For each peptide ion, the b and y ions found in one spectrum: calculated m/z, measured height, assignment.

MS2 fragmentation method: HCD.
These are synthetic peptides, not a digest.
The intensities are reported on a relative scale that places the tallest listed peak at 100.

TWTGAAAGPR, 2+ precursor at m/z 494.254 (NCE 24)
<pre>
288.1343: 43% [b2]
329.1932: 5% [y3]
389.1819: 5% [b3]
400.2303: 5% [y4]
443.7301: 3% [y9^2]
471.2674: 7% [y5]
542.3045: 4% [y6]
599.3260: 27% [y7]
700.3737: 100% [y8]
</pre>

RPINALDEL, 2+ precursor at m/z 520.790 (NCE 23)
<pre>
132.1019: 43% [y1]
254.1611: 4% [b2]
261.1445: 16% [y2]
276.6663: 6% [b5^2]
333.2083: 7% [b6^2]
367.2452: 10% [b3]
376.1714: 15% [y3]
390.7218: 34% [b7^2]
455.2431: 57% [b8^2]
481.2881: 9% [b4]
552.3253: 31% [b5]
560.2926: 2% [y5]
665.4093: 80% [b6]
674.3356: 2% [y6]
780.4363: 94% [b7]
909.4789: 100% [b8]
</pre>

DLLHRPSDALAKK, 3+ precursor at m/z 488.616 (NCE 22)
<pre>
147.1128: 26% [y1]
229.1183: 38% [b2]
275.2078: 2% [y2]
318.1848: 10% [b5^2]
342.2024: 8% [b3]
346.2449: 1% [y3]
410.2272: 2% [b7^2]
415.2425: 11% [y8^2]
459.3289: 1% [y4]
467.7407: 11% [b8^2]
479.2613: 8% [b4]
493.2931: 28% [y9^2]
503.2592: 8% [b9^2]
530.3661: 6% [y5]
559.8013: 12% [b10^2]
561.8226: 100% [y10^2]
595.3198: 24% [b11^2]
618.3646: 85% [y11^2]
635.3624: 6% [b5]
659.3673: 37% [b12^2]
829.4778: 4% [y8]
934.4741: 1% [b8]
1118.5953: 3% [b10]
1189.6324: 5% [b11]
</pre>

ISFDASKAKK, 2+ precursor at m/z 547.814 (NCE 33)
<pre>
147.1128: 29% [y1]
201.1234: 50% [b2]
275.2078: 11% [y2]
316.7081: 4% [y6^2]
346.2449: 16% [y3]
374.2216: 9% [y7^2]
447.7558: 48% [y8^2]
463.2187: 5% [b4]
474.3398: 12% [y4]
491.2718: 78% [y9^2]
534.2559: 2% [b5]
561.3719: 24% [y5]
632.4090: 52% [y6]
747.4359: 86% [y7]
749.3828: 5% [b7]
820.4199: 7% [b8]
894.5043: 88% [y8]
948.5149: 4% [b9]
981.5364: 100% [y9]
</pre>

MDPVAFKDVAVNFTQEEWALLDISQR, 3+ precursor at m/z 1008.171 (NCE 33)
<pre>
175.1190: 30% [y1]
247.0747: 12% [b2]
303.1775: 14% [y2]
344.1275: 11% [b3]
390.2096: 55% [y3]
443.1959: 8% [b4]
503.2936: 100% [y4]
514.2330: 23% [b5]
537.7681: 2% [b10^2]
587.3022: 3% [b11^2]
618.3206: 89% [y5]
644.3237: 3% [b12^2]
661.3014: 21% [b6]
717.8579: 3% [b13^2]
731.4046: 84% [y6]
768.3818: 3% [b14^2]
789.3964: 3% [b7]
844.4887: 77% [y7]
896.9324: 2% [b16^2]
904.4233: 10% [b8]
915.5258: 82% [y8]
925.4576: 2% [y15^2]
1003.4918: 15% [b9]
1074.5288: 13% [b10]
1101.6051: 62% [y9]
1173.5973: 15% [b11]
1230.6477: 29% [y10]
1287.6401: 8% [b12]
1290.6583: 3% [y22^2]
1359.6903: 23% [y11]
1360.6675: 14% [b24^2]
1434.7086: 4% [b13]
1487.7489: 10% [y12]
1535.7562: 3% [b14]
1588.7965: 9% [y13]
1735.8650: 2% [y14]
</pre>

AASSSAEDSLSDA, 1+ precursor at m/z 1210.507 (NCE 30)
<pre>
143.0815: 25% [b2]
230.1135: 39% [b3]
292.1139: 16% [y3]
404.1776: 51% [b5]
475.2147: 73% [b6]
604.2573: 76% [b7]
607.2570: 17% [y6]
719.2842: 100% [b8]
806.3163: 71% [b9]
919.4003: 29% [b10]
1006.4324: 24% [b11]
</pre>

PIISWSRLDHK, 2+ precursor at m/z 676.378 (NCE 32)
<pre>
147.1128: 21% [y1]
211.1441: 100% [b2]
284.1717: 51% [y2]
324.2282: 16% [b3]
399.1987: 3% [y3]
411.2602: 8% [b4]
512.2827: 1% [y4]
514.7672: 3% [y8^2]
534.7955: 7% [b9^2]
571.3093: 20% [y9^2]
603.3250: 11% [b10^2]
627.8513: 8% [y10^2]
668.3839: 6% [y5]
755.4158: 14% [y6]
840.4727: 5% [b7]
941.4952: 17% [y7]
953.5567: 2% [b8]
1028.5272: 55% [y8]
1068.5836: 64% [b9]
1141.6113: 57% [y9]
1254.6953: 7% [y10]
</pre>

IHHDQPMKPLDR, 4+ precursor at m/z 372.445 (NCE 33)
<pre>
175.1190: 39% [y1]
194.6082: 1% [b3^2]
250.6450: 20% [y4^2]
251.1503: 14% [b2]
252.1217: 2% [b4^2]
286.1618: 3% [y7^3]
290.1459: 13% [y2]
314.6925: 3% [y5^2]
316.1510: 6% [b5^2]
364.6774: 3% [b6^2]
388.2092: 7% [b3]
403.2299: 24% [y3]
412.8766: 1% [y10^3]
428.7391: 7% [y7^2]
458.5630: 3% [y11^3]
500.2827: 100% [y4]
503.2361: 6% [b4]
618.8113: 4% [y10^2]
628.3777: 18% [y5]
631.2947: 8% [b5]
759.4182: 10% [y6]
856.4709: 4% [y7]
</pre>

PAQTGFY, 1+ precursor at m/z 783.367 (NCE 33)
<pre>
169.0972: 26% [b2]
182.0812: 4% [y1]
297.1557: 100% [b3]
329.1496: 12% [y2]
386.1711: 3% [y3]
398.2034: 19% [b4]
455.2249: 15% [b5]
487.2187: 9% [y4]
602.2933: 14% [b6]
615.2773: 5% [y5]
</pre>

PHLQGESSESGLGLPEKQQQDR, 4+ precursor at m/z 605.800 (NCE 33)
<pre>
175.1190: 8% [y1]
235.1190: 16% [b2]
290.1459: 2% [y2]
331.6665: 4% [b6^2]
343.5088: 2% [y8^3]
348.2030: 5% [b3]
375.1825: 2% [b7^2]
401.7119: 7% [y6^2]
418.2045: 3% [y3]
418.6985: 1% [b8^2]
466.2332: 2% [y7^2]
476.2616: 9% [b4]
514.7596: 100% [y8^2]
526.7358: 1% [b10^2]
533.2831: 5% [b5]
546.2631: 10% [y4]
555.2465: 2% [b11^2]
571.3016: 10% [y9^2]
599.8124: 42% [y10^2]
640.2993: 1% [b13^2]
656.3544: 11% [y11^2]
662.3256: 15% [b6]
674.3217: 13% [y5]
684.8651: 26% [y12^2]
728.3812: 37% [y13^2]
749.3577: 8% [b7]
792.9025: 10% [y14^2]
802.4166: 12% [y6]
836.3897: 12% [b8]
879.9345: 3% [y16^2]
931.4592: 7% [y7]
965.4323: 6% [b9]
1028.5120: 47% [y8]
1109.4858: 11% [b11]
1141.5961: 1% [y9]
1198.6174: 4% [y10]
1279.5913: 2% [b13]
</pre>

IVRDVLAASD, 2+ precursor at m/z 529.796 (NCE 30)
<pre>
134.0448: 30% [y1]
213.1598: 22% [b2]
221.0768: 95% [y2]
292.1139: 8% [y3]
348.7238: 4% [b6^2]
363.1510: 5% [y4]
384.2423: 4% [b7^2]
423.7194: 4% [y8^2]
463.2769: 9% [b9^2]
473.2536: 5% [y9^2]
484.2878: 3% [b4]
583.3562: 10% [b5]
696.4403: 45% [b6]
767.4774: 82% [b7]
838.5145: 100% [b8]
846.4316: 32% [y8]
925.5466: 8% [b9]
945.5000: 4% [y9]
</pre>

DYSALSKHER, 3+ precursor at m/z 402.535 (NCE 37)
<pre>
175.1190: 45% [y1]
221.1139: 12% [y3^2]
279.0975: 5% [b2]
285.1613: 7% [y4^2]
304.1616: 19% [y2]
328.6774: 23% [y5^2]
385.2194: 19% [y6^2]
420.7379: 11% [y7^2]
441.2205: 69% [y3]
464.2540: 11% [y8^2]
569.3154: 29% [y4]
656.3475: 100% [y5]
769.4315: 30% [y6]
840.4686: 4% [y7]
</pre>